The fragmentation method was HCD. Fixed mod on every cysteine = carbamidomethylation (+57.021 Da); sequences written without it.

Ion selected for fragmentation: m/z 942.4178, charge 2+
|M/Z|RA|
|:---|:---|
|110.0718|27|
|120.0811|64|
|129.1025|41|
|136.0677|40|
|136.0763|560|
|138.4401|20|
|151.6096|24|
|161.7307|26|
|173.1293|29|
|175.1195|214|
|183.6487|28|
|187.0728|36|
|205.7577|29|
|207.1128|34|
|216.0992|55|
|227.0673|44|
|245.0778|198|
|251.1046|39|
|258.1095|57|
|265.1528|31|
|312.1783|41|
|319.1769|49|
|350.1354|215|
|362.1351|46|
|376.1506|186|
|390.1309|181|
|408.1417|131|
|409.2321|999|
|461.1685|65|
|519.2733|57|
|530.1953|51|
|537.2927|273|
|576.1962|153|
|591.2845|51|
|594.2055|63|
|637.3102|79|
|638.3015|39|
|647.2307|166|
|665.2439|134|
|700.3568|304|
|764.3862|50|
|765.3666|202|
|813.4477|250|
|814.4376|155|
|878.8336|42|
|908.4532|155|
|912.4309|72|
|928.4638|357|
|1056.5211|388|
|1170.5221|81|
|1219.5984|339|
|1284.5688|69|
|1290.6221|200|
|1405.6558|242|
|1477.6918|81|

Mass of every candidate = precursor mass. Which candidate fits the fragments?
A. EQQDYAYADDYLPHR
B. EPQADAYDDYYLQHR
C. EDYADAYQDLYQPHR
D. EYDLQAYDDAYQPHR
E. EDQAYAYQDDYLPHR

EDYADAYQDLYQPHR, listed as C. Totals of matched b and y ions: 4 for A, 2 for B, 15 for C, 6 for D and 4 for E.

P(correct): 0.99
Identified fragments: y_3 (409.2321); immonium Y (136.0763); y_8 (1056.5211); y_7 (928.4638); y_9 (1219.5984); y_5 (700.3568); y_4 (537.2927); y_6 (813.4477); y_11 (1405.6558); int(DYA) (350.1354); y_1 (175.1195); y_10 (1290.6221); b_2 (245.0778); b_3-H2O (390.1309); b_6-H2O (647.2307); b_5-H2O (576.1962); b_6 (665.2439); b_3 (408.1417); y_10-NH3(2+) (637.3102); b_4-H2O (461.1685); b_5 (594.2055); int(ADA) (258.1095); b_2-H2O (227.0673); y_2 (312.1783); int(AD) (187.0728); immonium H (110.0718)